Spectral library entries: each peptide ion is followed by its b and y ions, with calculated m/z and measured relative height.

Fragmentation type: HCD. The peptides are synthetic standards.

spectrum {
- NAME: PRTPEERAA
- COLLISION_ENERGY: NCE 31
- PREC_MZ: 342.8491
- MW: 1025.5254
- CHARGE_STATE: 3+
127.5842/9 (b2++)
161.0921/8 (y2)
178.1080/11 (b3++)
254.1611/83 (b2)
317.1932/29 (y3)
336.6692/13 (y6++)
355.2088/65 (b3)
355.6770/3 (b6++)
446.2358/100 (y4)
465.2436/24 (y8++)
575.2784/58 (y5)
581.3042/6 (b5)
672.3311/23 (y6)
}

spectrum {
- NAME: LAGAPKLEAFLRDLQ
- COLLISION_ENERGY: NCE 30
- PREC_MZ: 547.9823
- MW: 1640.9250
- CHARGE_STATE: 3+
185.1284/43 (b2)
242.1499/18 (b3)
313.1870/7 (b4)
531.2885/12 (y4)
644.3726/14 (y5)
665.3799/67 (y11++)
691.8932/23 (b13++)
700.8984/10 (y12++)
729.4092/100 (y13++)
748.4352/16 (b14++)
764.9277/92 (y14++)
791.4410/15 (y6)
851.4985/6 (b9)
862.4781/18 (y7)
991.5208/25 (y8)
1104.6047/24 (y9)
1232.6997/6 (y10)
}

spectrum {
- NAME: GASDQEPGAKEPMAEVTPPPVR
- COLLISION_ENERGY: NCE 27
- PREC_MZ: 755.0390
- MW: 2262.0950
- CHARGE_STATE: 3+
129.0659/2 (b2)
175.1190/4 (y1)
216.0979/5 (b3)
283.1765/27 (y5++)
331.1248/8 (b4)
333.7003/6 (y6++)
459.1834/3 (b5)
468.2929/16 (y4)
565.3456/100 (y5)
584.2675/3 (b12++)
588.2260/15 (b6)
597.3210/4 (y11++)
649.7877/4 (b13++)
666.3933/62 (y6)
685.3063/9 (b14++)
725.8898/3 (y13++)
749.8276/11 (b15++)
761.4083/2 (y14++)
765.4617/18 (y7)
789.9191/2 (y15++)
799.3618/11 (b16++)
838.4454/70 (y16++)
849.8856/8 (b17++)
894.5043/20 (y8)
902.9667/9 (y17++)
965.5414/12 (y9)
1024.5095/3 (y19++)
1068.0255/4 (y20++)
1070.4749/9 (b11)
1096.5819/3 (y10)
1193.6348/22 (y11)
1298.5681/5 (b13)
1322.6772/4 (y12)
1369.6052/3 (b14)
1498.6478/5 (b15)
1698.7639/2 (b17)
}

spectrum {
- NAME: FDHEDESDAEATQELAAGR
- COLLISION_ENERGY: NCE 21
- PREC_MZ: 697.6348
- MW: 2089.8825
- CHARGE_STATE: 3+
175.1190/33 (y1)
232.1404/50 (y2)
303.1775/67 (y3)
372.7036/17 (y7++)
374.2146/100 (y4)
423.2274/50 (y8++)
458.7460/17 (y9++)
487.2987/83 (y5)
488.1700/17 (b8++)
588.2098/100 (b10++)
623.7284/83 (b11++)
674.2522/50 (b12++)
738.2815/33 (b13++)
744.3999/83 (y7)
802.8028/83 (b14++)
845.4476/83 (y8)
859.3448/50 (b15++)
894.8634/33 (b16++)
916.4847/33 (y9)
975.3326/33 (b8)
1046.3698/33 (b9)
1175.4124/33 (b10)
1246.4495/33 (b11)
}

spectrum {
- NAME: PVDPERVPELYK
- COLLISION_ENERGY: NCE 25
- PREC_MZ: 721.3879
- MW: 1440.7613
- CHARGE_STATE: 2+
147.1128/21 (y1)
197.1284/10 (b2)
310.1761/27 (y2)
312.1554/31 (b3)
423.2602/14 (y3)
510.2614/3 (b9++)
565.8138/100 (y9++)
566.8035/16 (b10++)
623.3273/16 (y10++)
648.3351/15 (b11++)
649.3555/14 (y5)
672.8615/3 (y11++)
694.3519/3 (b6)
748.4240/4 (y6)
793.4203/8 (b7)
904.5251/3 (y7)
1019.5156/20 (b9)
1130.6205/27 (y9)
1132.5997/31 (b10)
1245.6473/11 (y10)
1295.6631/19 (b11)
1344.7158/2 (y11)
}

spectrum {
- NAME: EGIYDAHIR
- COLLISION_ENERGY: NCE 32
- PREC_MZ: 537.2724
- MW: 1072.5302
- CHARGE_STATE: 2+
175.1190/19 (y1)
187.0713/28 (b2)
248.6532/6 (y4++)
288.2030/15 (y2)
300.1554/12 (b3)
306.1666/7 (y5++)
387.6983/35 (y6++)
425.2619/21 (y3)
444.2403/9 (y7++)
472.7511/8 (y8++)
496.2990/54 (y4)
611.3260/76 (y5)
774.3893/100 (y6)
786.3417/1 (b7)
887.4734/6 (y7)
899.4258/1 (b8)
944.4948/5 (y8)
}

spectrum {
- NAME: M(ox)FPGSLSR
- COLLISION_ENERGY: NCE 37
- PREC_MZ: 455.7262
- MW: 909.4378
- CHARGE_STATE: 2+
175.1190/23 (y1)
262.1510/4 (y2)
295.1111/3 (b2)
308.6743/11 (y6++)
375.2350/4 (y3)
462.2671/7 (y4)
519.2885/29 (y5)
616.3413/100 (y6)
763.4097/6 (y7)
}

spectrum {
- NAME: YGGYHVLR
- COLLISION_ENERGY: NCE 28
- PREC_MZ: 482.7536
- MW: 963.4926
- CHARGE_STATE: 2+
175.1190/75 (y1)
221.0921/55 (b2)
262.6688/46 (y4++)
278.1135/61 (b3)
288.2030/53 (y2)
344.2005/11 (y5++)
372.7112/41 (y6++)
387.2714/67 (y3)
401.2219/86 (y7++)
441.1768/7 (b4)
524.3303/100 (y4)
578.2358/18 (b5)
677.3042/6 (b6)
687.3937/10 (y5)
744.4152/24 (y6)
801.4366/39 (y7)
}

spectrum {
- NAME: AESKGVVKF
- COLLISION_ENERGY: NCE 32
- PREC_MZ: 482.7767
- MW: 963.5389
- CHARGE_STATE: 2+
166.0863/83 (y1)
201.0870/92 (b2)
288.1190/13 (b3)
294.1812/100 (y2)
382.7369/66 (y7++)
393.2496/24 (y3)
400.2372/8 (b8++)
416.2140/11 (b4)
447.2582/17 (y8++)
473.2354/21 (b5)
492.3181/4 (y4)
549.3395/57 (y5)
572.3038/90 (b6)
671.3723/91 (b7)
677.4344/18 (y6)
764.4665/74 (y7)
799.4672/10 (b8)
893.5091/8 (y8)
}

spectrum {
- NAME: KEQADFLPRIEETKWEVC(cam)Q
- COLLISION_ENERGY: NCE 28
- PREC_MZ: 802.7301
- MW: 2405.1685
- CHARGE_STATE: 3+
147.0764/42 (y1)
258.1448/9 (b2)
307.1071/100 (y2)
386.2034/8 (b3)
406.1755/11 (y3)
457.2405/8 (b4)
543.2905/12 (b9++)
572.2675/21 (b5)
664.3539/6 (b11++)
719.3359/7 (b6)
728.8752/12 (b12++)
739.3588/7 (y11++)
779.3990/14 (b13++)
832.4199/14 (b7)
843.4465/23 (b14++)
844.4272/12 (y13++)
917.9614/35 (y14++)
936.4861/15 (b15++)
950.4400/8 (y7)
975.4749/22 (y15++)
1001.0074/46 (b16++)
1010.9935/29 (y16++)
1050.5416/69 (b17++)
1075.0228/48 (y17++)
1130.5570/29 (b18++)
1139.5441/49 (y18++)
}